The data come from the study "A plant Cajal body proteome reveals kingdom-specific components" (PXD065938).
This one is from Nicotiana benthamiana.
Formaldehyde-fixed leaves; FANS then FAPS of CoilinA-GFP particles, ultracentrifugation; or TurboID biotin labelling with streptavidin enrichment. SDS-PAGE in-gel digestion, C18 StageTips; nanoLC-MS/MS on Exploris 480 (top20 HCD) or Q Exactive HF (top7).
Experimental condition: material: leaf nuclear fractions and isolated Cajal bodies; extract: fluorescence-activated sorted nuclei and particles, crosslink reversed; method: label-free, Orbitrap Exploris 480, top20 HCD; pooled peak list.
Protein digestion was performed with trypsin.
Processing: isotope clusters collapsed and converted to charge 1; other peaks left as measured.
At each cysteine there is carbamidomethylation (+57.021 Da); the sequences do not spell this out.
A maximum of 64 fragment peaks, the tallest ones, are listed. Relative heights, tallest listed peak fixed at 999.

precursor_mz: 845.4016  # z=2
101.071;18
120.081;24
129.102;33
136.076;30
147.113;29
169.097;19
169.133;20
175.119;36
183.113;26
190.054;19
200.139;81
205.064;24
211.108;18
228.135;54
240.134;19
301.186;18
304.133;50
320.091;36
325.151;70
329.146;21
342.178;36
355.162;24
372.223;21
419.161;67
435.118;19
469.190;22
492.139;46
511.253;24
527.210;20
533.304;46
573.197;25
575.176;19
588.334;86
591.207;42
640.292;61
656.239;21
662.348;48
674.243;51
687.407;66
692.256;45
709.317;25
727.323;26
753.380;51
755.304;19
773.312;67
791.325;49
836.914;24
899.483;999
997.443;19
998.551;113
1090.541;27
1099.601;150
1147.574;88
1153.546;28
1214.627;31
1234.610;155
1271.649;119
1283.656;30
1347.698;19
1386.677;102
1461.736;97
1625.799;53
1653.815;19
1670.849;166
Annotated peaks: y1 +K at 147.113 | y5 at 588.334 | y6 +V at 687.407 | y8 +PD at 899.483 | y9 +V at 998.551 | y10 +T at 1099.601 | y11 +D at 1214.627 | y12 +G at 1271.649 | y13 +D at 1386.677 | b3 +VGM(+15.99) at 304.133 | b4 +D at 419.161 | b6 +GD at 591.207 | b7 +T at 692.256 | b8 +V at 791.325 | b3-CH4SO at 240.134 | b4-CH4SO at 355.162 | b6-CH4SO at 527.210 | b6-H2O at 573.197 | b7-H2O at 674.243 | b8-CH4SO at 727.323 | b8-H2O at 773.312 | a2 at 129.102 | internal-GM(+15.99) at 205.064 | internal-GM(+15.99)D at 320.091 | internal-AQE at 329.146 | internal-M(+15.99)DGD at 435.118 | internal-PDVAQ at 511.253 | internal-PDVAQE at 640.292 | imm Q at 101.071
Proposed peptide: VGM(+15.99)DGDTVPDVAQEIK
ID confidence: confident, 99%
Modifications: oxidation on M3
Chemical formula: C70H116N18O28S
Calculated monoisotopic mass: 1688.7927 Da
Share of listed intensity explained: 62%
Stretches of unproven order: V1-M3, P9-D10, A12-I15